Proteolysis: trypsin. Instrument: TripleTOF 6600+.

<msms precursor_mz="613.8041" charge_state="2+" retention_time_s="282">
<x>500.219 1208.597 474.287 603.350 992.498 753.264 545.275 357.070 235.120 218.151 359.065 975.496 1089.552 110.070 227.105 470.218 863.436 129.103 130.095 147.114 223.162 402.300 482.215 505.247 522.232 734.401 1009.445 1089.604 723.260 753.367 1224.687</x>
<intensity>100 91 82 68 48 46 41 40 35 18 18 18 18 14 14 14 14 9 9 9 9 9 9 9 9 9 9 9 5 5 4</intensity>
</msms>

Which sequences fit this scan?
HPEESSASIAAK, 0.99

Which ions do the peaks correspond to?
mz,ion
110.07,immonium H
129.10,y1-H2O+
147.11,y1+
218.15,y2+
235.12,b2+
545.28,y11++
734.40,y8+
863.44,y9+
992.50,y10+
1009.45,b10+
1089.55,y11+